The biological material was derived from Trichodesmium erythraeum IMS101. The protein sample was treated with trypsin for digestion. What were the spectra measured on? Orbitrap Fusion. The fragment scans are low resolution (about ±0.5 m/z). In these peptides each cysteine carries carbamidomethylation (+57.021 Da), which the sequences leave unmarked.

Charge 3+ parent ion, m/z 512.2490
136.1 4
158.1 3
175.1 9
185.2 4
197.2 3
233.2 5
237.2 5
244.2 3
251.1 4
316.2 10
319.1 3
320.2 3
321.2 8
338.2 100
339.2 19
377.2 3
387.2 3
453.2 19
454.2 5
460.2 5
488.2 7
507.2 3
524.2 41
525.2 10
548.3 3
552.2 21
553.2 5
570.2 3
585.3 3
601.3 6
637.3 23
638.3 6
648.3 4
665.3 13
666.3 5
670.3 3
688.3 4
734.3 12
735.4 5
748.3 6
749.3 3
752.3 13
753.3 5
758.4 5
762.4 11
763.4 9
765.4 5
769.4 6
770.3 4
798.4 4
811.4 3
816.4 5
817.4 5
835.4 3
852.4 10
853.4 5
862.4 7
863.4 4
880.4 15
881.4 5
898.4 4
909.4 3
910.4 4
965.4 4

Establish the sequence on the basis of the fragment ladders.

With m/z 512.2490 and charge 3+, the precursor has a neutral mass of 1533.725 Da.

y-ion series, C-terminus onward, starting at 19.018 (water plus a proton):
y1 175.1: +156.1 = R
y2 338.2: +163.1 = Y
y3 453.2: +115.0 = D
y4 524.2: +71.0 = A
y5 637.3: +113.1 = L/I
y6 765.4: +128.1 = K/Q
y7 852.4: +87.0 = S
y8 965.4: +113.0 = L/I
Step from the last y ion to MH+: 569.3 = a stretch that the mass alone does not identify

b series | from N-terminus | start H+ (1.007):
b? 570.2: +569.2 = a stretch that the mass alone does not identify
b? 898.4: +328.2 = a stretch that the mass alone does not identify

Reading, N- to C-terminus: <gap 569.2>LS(K/Q)LADYR (unresolved stretches are given as masses). Mass does not tell L from I, so L stands for either.

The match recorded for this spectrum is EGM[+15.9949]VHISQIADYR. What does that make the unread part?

EGM[+15.9949]VH accounts for the 569.2 gap (calc. 569.227).
Calculated mass 1533.725 Da; observed 1533.725 Da.

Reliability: 0.99
Fragment ions:
- 175.1: y1
- 338.2: y2
- 453.2: y3
- 524.2: y4
- 637.3: y5
- 765.4: y6
- 852.4: y7
- 965.4: y8
- 601.3: y10^2
- 570.2: b5
- 898.4: b8
- 158.1: y1-NH3
- 321.2: y2-NH3
- 507.2: y4-NH3
- 316.2: b3-H2O
- 665.3: b6-H2O
- 752.3: b7-H2O
- 880.4: b8-H2O
- 552.2: b5-H2O or y9^2
- 136.1: immonium Y
- 454.2: y3 isotope
- 525.2: y4 isotope
- 638.3: y5 isotope
- 666.3: b6-H2O isotope
- 753.3: b7-H2O isotope
- 853.4: y7 isotope